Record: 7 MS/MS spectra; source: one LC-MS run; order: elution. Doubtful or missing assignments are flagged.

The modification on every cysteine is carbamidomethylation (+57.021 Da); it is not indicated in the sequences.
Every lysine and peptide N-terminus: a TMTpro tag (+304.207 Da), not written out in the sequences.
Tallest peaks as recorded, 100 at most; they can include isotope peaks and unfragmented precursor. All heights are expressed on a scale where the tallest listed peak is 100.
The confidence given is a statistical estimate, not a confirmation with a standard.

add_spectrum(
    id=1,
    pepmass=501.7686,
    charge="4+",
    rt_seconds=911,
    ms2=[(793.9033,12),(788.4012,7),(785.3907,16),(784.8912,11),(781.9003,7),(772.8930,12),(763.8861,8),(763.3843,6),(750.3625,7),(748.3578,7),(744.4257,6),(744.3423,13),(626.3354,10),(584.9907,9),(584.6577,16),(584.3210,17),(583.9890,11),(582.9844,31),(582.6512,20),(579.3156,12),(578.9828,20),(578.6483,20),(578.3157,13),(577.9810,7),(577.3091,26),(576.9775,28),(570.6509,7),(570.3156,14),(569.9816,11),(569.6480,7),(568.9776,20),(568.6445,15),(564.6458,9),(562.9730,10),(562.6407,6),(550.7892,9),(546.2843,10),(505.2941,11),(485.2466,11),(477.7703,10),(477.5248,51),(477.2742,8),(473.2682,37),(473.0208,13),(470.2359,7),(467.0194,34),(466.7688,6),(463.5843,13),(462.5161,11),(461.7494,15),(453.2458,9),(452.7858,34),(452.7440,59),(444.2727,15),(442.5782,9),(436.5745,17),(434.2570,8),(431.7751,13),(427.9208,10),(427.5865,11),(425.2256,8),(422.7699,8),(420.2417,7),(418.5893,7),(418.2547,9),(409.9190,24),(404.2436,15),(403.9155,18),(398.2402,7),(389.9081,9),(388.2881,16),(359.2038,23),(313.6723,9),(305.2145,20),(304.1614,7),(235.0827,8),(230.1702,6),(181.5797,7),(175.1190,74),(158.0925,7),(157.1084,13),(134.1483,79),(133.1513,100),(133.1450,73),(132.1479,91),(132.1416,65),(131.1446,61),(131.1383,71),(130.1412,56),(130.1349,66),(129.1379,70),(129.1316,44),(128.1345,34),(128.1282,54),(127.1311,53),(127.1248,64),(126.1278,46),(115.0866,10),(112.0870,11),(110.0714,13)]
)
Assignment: unknown

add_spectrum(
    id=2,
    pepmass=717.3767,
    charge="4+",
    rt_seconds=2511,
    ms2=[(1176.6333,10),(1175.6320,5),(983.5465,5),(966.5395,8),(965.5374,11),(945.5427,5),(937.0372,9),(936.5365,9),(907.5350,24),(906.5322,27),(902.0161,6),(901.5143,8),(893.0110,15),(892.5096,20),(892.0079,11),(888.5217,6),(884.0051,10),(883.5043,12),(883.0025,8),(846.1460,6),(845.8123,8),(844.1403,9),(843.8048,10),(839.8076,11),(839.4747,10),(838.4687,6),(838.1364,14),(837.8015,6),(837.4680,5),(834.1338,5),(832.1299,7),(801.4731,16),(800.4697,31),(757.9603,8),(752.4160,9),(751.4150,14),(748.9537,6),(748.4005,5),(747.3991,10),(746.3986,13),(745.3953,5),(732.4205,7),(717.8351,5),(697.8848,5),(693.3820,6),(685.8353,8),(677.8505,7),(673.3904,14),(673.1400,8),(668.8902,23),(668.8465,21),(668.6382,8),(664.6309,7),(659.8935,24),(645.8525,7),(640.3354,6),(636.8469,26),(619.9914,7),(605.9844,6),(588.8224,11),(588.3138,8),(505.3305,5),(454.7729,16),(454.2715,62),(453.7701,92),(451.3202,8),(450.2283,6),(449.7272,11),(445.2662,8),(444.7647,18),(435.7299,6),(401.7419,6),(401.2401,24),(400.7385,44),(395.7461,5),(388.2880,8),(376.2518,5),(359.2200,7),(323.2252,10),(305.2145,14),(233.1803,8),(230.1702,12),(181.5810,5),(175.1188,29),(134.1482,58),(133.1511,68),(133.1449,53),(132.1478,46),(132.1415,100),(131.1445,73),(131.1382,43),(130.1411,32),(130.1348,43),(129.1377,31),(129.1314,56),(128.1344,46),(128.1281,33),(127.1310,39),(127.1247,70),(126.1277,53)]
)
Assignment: unidentified

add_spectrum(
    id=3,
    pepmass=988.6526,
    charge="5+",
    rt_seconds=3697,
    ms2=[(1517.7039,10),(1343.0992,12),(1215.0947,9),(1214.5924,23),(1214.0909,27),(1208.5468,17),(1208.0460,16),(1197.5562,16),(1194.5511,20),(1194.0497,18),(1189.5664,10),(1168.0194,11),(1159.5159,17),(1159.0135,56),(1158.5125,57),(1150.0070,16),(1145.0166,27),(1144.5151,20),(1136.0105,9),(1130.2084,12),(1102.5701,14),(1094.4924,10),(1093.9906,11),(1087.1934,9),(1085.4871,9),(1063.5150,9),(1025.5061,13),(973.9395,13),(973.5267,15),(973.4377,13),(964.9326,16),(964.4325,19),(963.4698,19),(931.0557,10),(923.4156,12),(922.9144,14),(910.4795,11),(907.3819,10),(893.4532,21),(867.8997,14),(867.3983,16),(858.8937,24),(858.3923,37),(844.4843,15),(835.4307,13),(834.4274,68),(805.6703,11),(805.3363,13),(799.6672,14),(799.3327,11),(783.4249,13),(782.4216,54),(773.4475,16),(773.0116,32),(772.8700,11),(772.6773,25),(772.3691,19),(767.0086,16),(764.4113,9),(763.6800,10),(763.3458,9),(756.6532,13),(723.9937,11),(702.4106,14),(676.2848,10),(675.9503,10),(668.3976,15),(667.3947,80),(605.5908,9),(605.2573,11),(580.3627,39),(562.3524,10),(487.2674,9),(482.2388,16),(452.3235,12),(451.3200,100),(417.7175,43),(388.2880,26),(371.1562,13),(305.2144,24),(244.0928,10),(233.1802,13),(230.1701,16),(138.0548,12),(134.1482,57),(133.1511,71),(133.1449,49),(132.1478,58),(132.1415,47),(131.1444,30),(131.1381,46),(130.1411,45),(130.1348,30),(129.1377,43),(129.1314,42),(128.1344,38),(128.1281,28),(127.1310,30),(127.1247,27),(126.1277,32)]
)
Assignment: none found

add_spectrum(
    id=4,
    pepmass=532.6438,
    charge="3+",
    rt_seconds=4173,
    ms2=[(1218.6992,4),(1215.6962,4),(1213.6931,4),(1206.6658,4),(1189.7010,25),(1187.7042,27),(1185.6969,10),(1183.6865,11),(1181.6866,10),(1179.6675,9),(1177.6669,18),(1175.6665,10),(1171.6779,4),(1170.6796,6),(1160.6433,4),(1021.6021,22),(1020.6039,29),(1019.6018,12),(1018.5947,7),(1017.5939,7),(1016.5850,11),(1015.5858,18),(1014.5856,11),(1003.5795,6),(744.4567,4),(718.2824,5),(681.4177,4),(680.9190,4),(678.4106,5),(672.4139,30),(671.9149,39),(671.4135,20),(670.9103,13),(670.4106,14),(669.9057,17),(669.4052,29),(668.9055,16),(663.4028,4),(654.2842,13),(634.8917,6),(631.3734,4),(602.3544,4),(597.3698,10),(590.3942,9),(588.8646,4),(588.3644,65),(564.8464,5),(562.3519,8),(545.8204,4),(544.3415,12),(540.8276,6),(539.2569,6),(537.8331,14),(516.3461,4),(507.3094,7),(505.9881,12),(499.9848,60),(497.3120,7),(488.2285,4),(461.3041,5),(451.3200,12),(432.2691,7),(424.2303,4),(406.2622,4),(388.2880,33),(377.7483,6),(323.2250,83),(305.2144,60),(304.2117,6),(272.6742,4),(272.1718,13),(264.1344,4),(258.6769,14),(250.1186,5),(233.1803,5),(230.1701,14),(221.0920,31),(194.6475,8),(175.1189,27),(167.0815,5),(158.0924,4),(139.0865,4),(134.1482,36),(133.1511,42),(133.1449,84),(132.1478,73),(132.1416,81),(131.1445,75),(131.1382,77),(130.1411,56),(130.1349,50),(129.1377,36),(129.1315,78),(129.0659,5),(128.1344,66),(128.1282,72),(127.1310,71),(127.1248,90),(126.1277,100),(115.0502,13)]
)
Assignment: no peptide assigned

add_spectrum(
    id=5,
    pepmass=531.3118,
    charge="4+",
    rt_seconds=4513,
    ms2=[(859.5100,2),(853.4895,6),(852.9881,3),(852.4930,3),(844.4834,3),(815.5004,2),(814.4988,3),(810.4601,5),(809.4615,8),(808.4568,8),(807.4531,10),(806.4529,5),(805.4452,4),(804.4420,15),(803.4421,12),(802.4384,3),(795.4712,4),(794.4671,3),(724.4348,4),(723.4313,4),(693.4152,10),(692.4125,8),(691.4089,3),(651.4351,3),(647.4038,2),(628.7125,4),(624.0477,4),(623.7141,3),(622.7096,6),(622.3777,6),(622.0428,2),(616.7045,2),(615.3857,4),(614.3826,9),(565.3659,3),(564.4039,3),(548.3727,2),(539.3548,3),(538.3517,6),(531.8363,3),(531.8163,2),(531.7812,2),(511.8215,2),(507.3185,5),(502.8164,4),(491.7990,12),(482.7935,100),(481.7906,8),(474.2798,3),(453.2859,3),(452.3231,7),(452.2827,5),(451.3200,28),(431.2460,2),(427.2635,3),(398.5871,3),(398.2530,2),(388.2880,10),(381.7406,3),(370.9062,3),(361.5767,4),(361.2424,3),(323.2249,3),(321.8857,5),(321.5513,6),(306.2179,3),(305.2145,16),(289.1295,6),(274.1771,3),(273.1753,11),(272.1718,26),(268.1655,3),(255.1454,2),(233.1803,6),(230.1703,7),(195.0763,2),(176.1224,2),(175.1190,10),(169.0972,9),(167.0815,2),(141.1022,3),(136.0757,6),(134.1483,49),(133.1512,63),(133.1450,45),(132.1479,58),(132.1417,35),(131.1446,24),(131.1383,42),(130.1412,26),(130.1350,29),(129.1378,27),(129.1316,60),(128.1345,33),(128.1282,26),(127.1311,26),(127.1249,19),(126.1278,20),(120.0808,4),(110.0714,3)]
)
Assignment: no confident match

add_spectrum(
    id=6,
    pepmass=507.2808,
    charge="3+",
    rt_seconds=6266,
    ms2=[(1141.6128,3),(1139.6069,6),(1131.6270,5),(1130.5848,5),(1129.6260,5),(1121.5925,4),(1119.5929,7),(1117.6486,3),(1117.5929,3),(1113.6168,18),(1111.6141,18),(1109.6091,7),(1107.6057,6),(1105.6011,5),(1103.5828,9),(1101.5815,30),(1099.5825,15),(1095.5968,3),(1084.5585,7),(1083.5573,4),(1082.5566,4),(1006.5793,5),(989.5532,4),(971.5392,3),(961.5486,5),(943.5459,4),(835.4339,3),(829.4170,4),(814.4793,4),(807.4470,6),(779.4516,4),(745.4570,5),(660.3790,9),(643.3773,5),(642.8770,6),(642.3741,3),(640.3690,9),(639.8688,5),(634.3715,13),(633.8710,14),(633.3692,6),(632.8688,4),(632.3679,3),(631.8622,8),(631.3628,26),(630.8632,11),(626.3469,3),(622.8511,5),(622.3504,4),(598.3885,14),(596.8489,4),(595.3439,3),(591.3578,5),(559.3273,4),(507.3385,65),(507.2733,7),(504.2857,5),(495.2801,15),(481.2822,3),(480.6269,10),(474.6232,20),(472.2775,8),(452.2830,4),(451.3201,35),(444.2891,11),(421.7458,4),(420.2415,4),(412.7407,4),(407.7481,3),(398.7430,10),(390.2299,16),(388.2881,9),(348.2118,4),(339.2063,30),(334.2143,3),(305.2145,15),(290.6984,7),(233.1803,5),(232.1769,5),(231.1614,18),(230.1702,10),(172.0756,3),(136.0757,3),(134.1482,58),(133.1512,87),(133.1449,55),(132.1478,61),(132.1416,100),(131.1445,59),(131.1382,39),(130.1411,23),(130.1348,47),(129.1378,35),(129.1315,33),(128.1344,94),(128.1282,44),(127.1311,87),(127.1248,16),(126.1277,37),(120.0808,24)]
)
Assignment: unassigned

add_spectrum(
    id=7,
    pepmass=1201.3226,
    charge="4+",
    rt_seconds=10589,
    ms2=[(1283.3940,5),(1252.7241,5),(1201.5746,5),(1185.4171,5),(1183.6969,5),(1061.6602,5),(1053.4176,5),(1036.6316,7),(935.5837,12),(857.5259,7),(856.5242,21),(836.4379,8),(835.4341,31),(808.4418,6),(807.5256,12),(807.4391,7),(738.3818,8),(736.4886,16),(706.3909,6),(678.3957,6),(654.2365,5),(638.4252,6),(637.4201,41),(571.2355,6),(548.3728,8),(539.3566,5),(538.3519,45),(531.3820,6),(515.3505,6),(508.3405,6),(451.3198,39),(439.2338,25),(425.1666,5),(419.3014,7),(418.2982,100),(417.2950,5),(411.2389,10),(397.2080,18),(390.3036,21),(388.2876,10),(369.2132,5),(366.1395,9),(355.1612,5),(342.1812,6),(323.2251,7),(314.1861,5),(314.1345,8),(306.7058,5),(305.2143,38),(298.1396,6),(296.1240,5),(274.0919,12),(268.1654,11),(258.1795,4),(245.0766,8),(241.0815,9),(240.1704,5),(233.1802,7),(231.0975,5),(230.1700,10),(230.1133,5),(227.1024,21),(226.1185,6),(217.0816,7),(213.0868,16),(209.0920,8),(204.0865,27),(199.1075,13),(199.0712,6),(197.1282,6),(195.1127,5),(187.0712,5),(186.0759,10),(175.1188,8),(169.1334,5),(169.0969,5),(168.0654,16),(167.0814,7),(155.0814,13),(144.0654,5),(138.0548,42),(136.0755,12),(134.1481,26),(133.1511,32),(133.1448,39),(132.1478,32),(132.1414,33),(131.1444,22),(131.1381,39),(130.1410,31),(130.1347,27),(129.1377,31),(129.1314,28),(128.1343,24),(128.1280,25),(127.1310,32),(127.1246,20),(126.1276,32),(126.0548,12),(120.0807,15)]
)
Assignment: unknown

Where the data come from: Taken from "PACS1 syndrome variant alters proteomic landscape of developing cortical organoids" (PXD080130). The specimen is from Homo sapiens. Sample conditions: material: cortical organoids. Peptides were produced with trypsin as the protease. Instrument: Orbitrap Fusion Lumos (fragmentation by HCD).